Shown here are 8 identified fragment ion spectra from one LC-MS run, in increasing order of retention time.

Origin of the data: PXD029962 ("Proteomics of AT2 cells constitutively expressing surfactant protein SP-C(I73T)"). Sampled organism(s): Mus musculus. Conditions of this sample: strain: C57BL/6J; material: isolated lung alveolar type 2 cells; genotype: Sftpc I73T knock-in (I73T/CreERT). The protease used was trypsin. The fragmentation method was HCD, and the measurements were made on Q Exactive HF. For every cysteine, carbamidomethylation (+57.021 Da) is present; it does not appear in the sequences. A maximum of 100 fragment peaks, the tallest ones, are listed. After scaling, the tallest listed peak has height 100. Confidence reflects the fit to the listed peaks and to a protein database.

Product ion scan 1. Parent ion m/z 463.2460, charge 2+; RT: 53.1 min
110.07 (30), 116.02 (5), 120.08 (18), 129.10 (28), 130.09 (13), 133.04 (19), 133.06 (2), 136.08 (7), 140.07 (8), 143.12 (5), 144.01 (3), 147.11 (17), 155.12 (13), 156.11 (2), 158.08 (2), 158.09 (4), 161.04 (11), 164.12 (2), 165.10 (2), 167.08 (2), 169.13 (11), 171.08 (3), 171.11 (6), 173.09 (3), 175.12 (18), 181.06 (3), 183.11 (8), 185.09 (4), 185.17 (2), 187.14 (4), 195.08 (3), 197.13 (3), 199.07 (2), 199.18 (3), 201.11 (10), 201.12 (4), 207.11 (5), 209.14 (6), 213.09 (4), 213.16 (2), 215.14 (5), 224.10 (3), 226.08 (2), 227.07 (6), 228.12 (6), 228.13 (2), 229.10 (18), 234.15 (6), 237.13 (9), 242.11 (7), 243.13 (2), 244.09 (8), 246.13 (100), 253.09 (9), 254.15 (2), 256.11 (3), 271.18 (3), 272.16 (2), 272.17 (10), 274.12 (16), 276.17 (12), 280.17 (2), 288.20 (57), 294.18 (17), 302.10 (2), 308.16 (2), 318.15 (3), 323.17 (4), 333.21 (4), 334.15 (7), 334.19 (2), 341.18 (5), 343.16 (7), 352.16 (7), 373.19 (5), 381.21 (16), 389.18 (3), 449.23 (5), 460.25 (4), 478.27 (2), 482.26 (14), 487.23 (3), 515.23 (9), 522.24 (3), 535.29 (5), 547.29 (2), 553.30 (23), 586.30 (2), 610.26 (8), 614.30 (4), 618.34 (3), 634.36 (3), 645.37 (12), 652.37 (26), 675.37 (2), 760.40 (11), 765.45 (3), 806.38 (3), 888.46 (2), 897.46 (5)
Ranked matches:
#1 CLVATSFK (99%)
Modifications: only the fixed ones; Molecular formula: C41H68N10O12S; Precursor error: +3.8 ppm; Precursor neutral mass: 924.477 Da
Peak assignments: Imm-F 120.08, y1-H2O+ 129.10, y1-NH3+ 130.09, a1+ 133.04, y1+ 147.11, a2+ 246.13, int VAT-H2O 254.15, b2-H2O+ 256.11, int VAT 272.16, b2+ 274.12, y2+ 294.18, b3+ 373.19, y3+ 381.21, y4+ 482.26, y5-H2O+ 535.29, y5+ 553.30, b6-H2O+ 614.30, y6-H2O+ 634.36, y6+ 652.37, y7+ 765.45

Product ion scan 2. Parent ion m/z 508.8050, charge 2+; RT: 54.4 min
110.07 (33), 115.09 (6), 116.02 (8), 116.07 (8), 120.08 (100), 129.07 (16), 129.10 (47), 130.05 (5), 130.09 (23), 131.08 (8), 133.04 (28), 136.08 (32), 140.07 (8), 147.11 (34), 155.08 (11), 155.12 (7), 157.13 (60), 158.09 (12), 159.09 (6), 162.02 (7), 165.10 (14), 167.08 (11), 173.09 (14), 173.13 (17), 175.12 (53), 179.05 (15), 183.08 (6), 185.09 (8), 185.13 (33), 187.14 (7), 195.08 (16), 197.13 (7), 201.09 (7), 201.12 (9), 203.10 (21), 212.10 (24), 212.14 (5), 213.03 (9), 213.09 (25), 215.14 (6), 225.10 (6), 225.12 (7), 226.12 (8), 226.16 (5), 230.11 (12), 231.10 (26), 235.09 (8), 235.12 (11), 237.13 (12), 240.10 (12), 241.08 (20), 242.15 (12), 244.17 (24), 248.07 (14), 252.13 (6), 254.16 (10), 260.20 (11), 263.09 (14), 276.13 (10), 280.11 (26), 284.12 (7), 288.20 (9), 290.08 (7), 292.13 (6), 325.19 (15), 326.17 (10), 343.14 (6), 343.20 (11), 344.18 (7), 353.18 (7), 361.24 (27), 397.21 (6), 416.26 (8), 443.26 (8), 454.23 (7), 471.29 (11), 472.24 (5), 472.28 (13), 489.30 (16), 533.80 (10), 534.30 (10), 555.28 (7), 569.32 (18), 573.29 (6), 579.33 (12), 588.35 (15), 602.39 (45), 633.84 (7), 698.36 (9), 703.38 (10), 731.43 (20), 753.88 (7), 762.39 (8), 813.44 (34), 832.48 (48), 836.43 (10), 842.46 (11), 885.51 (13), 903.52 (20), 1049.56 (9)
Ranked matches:
#1 LATELQTLK (99%)
Modifications: none; Molecular formula: C45H81N11O15; Precursor error: +4.0 ppm; Precursor neutral mass: 1015.595 Da
Peak assignments: y1-H2O+ 129.10, y1-NH3+ 130.09, y1+ 147.11, a2+ 157.13, b2+ 185.13, y2+ 260.20, int LQT-H2O 325.19, int TEL-H2O 326.17, int LQT 343.20, int TEL 344.18, y3+ 361.24, b4-H2O+ 397.21, y8-H2O++ 443.26, y4-H2O+ 471.29, int TELQ 472.24, y4-NH3+ 472.28, y4+ 489.30, y5+ 602.39, y6+ 731.43, y7+ 832.48, y8-H2O+ 885.51, y8+ 903.52

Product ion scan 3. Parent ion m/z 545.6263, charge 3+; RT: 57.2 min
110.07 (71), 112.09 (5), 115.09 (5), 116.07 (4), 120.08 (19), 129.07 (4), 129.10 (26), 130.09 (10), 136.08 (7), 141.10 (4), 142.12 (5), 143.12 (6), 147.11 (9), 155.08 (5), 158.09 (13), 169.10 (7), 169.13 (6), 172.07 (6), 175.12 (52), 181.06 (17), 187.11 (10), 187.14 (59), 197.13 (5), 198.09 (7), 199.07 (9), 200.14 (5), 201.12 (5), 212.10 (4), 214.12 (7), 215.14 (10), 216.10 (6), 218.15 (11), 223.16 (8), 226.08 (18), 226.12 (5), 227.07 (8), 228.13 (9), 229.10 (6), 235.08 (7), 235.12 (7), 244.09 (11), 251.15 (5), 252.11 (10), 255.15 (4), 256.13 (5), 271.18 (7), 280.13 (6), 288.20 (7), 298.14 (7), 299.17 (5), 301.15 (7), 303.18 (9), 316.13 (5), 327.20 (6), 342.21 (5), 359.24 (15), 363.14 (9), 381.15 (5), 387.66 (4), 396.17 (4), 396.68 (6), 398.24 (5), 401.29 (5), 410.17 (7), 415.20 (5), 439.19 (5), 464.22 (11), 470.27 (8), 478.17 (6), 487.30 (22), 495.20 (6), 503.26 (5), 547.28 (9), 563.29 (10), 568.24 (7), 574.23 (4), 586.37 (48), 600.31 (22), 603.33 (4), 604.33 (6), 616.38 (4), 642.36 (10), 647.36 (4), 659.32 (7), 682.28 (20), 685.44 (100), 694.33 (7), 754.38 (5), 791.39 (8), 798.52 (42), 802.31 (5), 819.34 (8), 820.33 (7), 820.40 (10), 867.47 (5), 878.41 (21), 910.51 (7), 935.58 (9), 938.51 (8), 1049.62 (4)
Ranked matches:
#1 QDVNENHIVVQALR (99%)
Modifications: none; Molecular formula: C69H115N23O23; Precursor error: +2.1 ppm; Precursor neutral mass: 1633.857 Da
Peak assignments: Imm-H 110.07, Imm-R-NH3 112.09, y1-NH3+ 158.09, y1+ 175.12, int VQ-CO 200.14, int VN 214.12, a2+ 216.10, int HI-CO 223.16, b2-H2O+ 226.08, b2-NH3+ 227.07, int VQ 228.13, b2+ 244.09, int HI 251.15, int NH 252.11, y2-NH3+ 271.18, y2+ 288.20, int VQA 299.17, int VVQ 327.20, y3-NH3+ 342.21, y3+ 359.24, int ENH-H2O 363.14, int ENH 381.15, int VVQA 398.24, b7-H2O++ 410.17, b4-H2O+ 439.19, y4-NH3+ 470.27, y4+ 487.30, int NENH 495.20, b5-H2O+ 568.24, y5+ 586.37, b6-H2O+ 682.28, y6+ 685.44, y7+ 798.52, b7-H2O+ 819.34, b7-NH3+ 820.33, y8+ 935.58, y9+ 1049.62

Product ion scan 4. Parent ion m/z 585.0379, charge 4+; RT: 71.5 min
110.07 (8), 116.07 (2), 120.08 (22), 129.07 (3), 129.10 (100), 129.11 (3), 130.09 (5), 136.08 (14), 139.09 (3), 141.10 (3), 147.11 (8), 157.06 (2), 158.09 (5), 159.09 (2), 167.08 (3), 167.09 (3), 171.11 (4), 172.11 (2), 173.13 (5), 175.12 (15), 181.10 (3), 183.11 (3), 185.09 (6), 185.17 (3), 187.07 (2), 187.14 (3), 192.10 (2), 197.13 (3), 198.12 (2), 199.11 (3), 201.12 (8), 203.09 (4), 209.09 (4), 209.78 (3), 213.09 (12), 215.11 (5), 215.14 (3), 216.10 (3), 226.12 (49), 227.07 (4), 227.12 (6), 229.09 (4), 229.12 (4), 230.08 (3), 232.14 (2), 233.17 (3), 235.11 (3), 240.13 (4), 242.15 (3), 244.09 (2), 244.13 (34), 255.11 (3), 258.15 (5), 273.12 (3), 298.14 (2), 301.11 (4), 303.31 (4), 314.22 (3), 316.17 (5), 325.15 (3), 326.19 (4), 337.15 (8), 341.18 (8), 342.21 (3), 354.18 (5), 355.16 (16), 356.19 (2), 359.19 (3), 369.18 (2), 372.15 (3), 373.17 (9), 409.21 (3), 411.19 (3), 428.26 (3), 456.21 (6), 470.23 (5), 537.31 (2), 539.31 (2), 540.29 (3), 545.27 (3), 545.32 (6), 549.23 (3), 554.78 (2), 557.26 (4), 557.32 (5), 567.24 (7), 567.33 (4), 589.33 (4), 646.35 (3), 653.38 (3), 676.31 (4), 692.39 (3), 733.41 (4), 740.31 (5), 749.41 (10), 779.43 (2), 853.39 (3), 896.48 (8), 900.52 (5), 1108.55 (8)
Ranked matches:
#1 IGGDAATTVNNNTPDFGFGGQKR (90%)
Modifications: none; Molecular formula: C99H153N31O35; Precursor error: +3.4 ppm; Precursor neutral mass: 2336.122 Da
Peak assignments: Imm-F 120.08, y1-NH3+ 158.09, b2+ 171.11, y1+ 175.12, b4-H2O+ 325.15, y5+ 545.32, y10++ 554.78, y6+ 692.39, y7+ 749.41, y8+ 896.48, y10+ 1108.55

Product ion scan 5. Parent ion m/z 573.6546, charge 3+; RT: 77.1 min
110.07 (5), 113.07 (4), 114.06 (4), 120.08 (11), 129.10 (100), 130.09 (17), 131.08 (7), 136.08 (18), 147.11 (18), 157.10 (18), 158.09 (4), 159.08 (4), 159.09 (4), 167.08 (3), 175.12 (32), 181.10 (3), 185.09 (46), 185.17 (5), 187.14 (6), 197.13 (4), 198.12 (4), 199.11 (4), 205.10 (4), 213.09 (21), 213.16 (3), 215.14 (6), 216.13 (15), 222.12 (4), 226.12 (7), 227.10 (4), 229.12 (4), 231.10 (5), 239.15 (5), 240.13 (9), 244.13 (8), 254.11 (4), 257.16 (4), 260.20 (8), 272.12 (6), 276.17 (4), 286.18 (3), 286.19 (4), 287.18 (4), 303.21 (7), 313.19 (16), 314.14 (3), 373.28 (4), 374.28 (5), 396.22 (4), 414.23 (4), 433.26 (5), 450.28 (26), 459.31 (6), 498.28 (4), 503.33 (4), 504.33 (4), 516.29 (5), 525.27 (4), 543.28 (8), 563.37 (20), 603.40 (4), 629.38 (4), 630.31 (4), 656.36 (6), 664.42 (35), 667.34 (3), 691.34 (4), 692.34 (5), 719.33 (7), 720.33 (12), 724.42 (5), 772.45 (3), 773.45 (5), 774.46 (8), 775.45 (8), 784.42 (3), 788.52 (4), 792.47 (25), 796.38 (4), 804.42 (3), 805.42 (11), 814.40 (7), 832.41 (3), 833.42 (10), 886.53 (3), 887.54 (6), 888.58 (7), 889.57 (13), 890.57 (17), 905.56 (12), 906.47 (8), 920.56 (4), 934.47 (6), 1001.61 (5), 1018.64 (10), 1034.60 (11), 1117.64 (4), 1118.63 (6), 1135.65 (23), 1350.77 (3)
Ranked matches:
#1 [+42.0106]-AASPSKTEIQTIFKR (99%)
Modifications: acetylation on the N-terminus; Molecular formula: C76H127N21O24; Precursor error: +3.3 ppm; Precursor neutral mass: 1717.942 Da
Peak assignments: b1+ 114.06, Imm-F 120.08, a2+ 157.10, y1-NH3+ 158.09, b2-H2O+ 167.08, y1+ 175.12, b2+ 185.09, a3+ 244.13, b3-H2O+ 254.11, b3+ 272.12, y2-NH3+ 286.19, y2+ 303.21, int PSK 313.19, int PSKT 414.23, y3-NH3+ 433.26, y3+ 450.28, int PSKTE 543.28, y4+ 563.37, int PSKTEI 656.36, y5+ 664.42, b7-H2O+ 667.34, y12++ 724.42, y6-H2O+ 774.46, y6-NH3+ 775.45, y6+ 792.47, b8-H2O+ 796.38, b8+ 814.40, y7+ 905.56, y8+ 1034.60, y9-H2O+ 1117.64, y9-NH3+ 1118.63, y9+ 1135.65, y11+ 1350.77

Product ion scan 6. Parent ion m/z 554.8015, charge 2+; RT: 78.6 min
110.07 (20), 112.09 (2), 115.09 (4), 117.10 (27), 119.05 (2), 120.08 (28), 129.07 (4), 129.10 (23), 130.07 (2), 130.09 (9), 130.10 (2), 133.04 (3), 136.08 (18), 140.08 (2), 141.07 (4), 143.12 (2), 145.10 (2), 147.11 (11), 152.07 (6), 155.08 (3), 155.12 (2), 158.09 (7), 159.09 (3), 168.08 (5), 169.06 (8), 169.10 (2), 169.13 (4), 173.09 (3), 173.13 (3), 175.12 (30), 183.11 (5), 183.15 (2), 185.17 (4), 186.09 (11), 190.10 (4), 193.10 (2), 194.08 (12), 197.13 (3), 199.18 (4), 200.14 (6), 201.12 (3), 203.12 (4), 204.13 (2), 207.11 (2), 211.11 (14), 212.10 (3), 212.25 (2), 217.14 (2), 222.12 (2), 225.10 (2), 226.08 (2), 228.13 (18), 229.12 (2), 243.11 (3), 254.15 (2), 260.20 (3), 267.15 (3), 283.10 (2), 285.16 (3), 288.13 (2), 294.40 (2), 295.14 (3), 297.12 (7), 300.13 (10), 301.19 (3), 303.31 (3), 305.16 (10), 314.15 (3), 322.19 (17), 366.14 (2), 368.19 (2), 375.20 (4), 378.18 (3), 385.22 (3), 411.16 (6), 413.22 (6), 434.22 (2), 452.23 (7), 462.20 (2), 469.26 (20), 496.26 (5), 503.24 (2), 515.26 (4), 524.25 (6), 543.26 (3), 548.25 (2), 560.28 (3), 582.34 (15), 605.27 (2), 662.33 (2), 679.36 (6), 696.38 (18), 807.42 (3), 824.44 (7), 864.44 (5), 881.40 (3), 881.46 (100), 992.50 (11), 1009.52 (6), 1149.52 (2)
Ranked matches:
#1 VQGQNLFFR (99%)
Modifications: none; Molecular formula: C51H77N15O13; Precursor error: +5.3 ppm; Precursor neutral mass: 1107.588 Da
Peak assignments: Imm-R-NH3 112.09, Imm-F 120.08, y1-NH3+ 158.09, y1+ 175.12, int QG 186.09, a2+ 200.14, b2-NH3+ 211.11, b2+ 228.13, int QN 243.11, b3-H2O+ 267.15, b3+ 285.16, int FF 295.14, int GQN 300.13, y2-NH3+ 305.16, int QGQ 314.15, y2+ 322.19, int NLF 375.20, a4+ 385.22, b4+ 413.22, y3-NH3+ 452.23, y3+ 469.26, y4+ 582.34, y5-NH3+ 679.36, y5+ 696.38, y6-NH3+ 807.42, y6+ 824.44, y7-NH3+ 864.44, y7+ 881.46, y8-NH3+ 992.50, y8+ 1009.52

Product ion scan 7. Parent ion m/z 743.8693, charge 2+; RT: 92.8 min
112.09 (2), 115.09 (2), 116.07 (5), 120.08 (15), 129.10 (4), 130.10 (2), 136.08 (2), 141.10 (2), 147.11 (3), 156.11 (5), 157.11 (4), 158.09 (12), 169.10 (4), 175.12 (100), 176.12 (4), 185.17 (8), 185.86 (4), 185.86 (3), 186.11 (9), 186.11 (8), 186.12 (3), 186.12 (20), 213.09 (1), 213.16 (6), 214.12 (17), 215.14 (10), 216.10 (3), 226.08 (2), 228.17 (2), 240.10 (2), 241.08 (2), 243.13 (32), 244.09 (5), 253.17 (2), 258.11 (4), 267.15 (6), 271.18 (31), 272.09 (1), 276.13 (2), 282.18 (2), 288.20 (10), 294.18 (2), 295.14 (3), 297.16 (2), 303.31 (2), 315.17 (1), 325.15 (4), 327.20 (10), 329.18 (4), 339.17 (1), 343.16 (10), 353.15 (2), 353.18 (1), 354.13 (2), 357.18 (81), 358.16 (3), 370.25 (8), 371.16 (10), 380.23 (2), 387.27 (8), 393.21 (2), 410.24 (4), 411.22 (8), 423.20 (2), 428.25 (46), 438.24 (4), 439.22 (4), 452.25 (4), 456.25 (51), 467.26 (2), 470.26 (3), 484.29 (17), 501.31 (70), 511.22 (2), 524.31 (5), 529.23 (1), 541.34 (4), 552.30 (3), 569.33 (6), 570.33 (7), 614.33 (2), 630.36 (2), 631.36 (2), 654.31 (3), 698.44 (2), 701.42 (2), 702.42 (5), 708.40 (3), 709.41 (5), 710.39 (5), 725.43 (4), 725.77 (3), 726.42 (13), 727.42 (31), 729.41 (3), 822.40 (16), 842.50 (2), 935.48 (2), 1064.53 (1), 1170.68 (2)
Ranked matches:
#1 FFQELPASDSAFK (90%)
Modifications: none; Molecular formula: C70H99N15O21; Precursor error: +6.8 ppm; Precursor neutral mass: 1485.724 Da
Peak assignments: Imm-F 120.08, y1-H2O+ 129.10, y1+ 147.11, a2+ 267.15, y2+ 294.18, b2+ 295.14, b3+ 423.20, y4+ 452.25, y6+ 654.31, y8+ 822.40, y9+ 935.48, y10+ 1064.53

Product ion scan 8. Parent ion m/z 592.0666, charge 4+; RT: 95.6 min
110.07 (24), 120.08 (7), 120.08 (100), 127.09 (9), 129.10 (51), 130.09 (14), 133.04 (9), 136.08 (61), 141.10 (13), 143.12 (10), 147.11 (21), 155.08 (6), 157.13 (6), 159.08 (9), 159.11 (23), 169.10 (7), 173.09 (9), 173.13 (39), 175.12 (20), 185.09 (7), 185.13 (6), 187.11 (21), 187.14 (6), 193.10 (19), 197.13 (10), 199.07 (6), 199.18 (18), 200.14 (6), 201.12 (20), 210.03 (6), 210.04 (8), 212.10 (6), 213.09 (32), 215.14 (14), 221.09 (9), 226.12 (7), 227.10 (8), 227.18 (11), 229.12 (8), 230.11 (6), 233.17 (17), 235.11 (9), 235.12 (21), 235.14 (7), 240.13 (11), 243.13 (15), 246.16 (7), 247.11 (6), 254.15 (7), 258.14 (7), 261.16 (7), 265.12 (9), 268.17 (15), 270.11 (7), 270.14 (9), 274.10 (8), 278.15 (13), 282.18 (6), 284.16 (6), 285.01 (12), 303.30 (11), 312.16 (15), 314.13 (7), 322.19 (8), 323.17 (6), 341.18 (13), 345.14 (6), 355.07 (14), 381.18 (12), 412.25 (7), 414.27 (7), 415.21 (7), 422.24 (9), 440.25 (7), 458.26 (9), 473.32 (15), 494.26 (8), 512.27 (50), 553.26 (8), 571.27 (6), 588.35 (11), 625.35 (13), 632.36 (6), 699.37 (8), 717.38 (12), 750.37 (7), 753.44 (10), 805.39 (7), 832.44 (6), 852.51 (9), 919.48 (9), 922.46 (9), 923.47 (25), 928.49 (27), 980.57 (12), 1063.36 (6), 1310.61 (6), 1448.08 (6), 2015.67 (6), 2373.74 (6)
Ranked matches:
#1 VSVATPDVSLEASEGAVKLPHMK (90%)
Modifications: none; Molecular formula: C103H173N27O34S; Precursor error: +0.6 ppm; Precursor neutral mass: 2364.237 Da
Peak assignments: Imm-H 110.07, y1-H2O+ 129.10, y1-NH3+ 130.09, y1+ 147.11, a2+ 159.11, b2-H2O+ 169.10, b2+ 187.11, b3-H2O+ 268.17, y2+ 278.15, y3+ 415.21, b5-H2O+ 440.25, b5+ 458.26, y4-H2O+ 494.26, y4+ 512.27, y5+ 625.35, y6+ 753.44, y7+ 852.51, y9+ 980.57